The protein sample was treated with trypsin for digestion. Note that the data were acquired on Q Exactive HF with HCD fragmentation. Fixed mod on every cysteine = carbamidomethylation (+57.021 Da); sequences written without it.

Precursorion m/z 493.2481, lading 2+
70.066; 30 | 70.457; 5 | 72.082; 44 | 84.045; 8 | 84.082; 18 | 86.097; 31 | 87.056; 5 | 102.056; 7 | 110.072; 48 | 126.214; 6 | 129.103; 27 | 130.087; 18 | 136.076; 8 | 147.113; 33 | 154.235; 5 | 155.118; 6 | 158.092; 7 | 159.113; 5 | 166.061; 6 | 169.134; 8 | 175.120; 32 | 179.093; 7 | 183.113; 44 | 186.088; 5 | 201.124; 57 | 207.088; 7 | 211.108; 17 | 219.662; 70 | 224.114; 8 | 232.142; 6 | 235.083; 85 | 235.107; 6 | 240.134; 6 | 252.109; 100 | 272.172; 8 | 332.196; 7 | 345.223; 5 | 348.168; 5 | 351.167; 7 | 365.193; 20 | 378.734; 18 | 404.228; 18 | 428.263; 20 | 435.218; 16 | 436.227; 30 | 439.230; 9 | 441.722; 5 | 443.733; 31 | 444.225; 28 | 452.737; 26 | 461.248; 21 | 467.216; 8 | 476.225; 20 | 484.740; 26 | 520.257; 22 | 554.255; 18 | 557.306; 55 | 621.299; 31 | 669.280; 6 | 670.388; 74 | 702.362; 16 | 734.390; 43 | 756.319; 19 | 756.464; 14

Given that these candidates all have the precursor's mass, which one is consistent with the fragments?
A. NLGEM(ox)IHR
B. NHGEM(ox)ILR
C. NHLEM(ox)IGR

C, peptide NHLEM(ox)IGR. Number of matched b and y ions: 3 for A, 4 for B and 8 for C.

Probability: 0.99
Interpreted peaks:
m/z 175.120: y1
m/z 232.142: y2
m/z 345.223: y3
m/z 621.299: y5
m/z 734.390: y6
m/z 436.227: y7^2+
m/z 252.109: b2
m/z 365.193: b3
m/z 158.092: y1-NH3
m/z 428.263: y4-CH4SO
m/z 557.306: y5-CH4SO
m/z 670.388: y6-CH4SO
m/z 404.228: y7-CH4SO^2+
m/z 235.083: b2-NH3
m/z 348.168: b3-NH3
m/z 476.225: b4-H2O
m/z 87.056: a1
m/z 224.114: a2
m/z 461.248: precursor-CH4SO^2+
m/z 484.740: precursor-NH3^2+
m/z 84.045: immonium E-H2O
m/z 86.097: immonium L/I
m/z 102.056: immonium E
m/z 110.072: immonium H
Likely co-fragmented peptide: EVSDDYTR [z=2] - y3 439.230, y4 554.255, y5 669.280, y6 756.319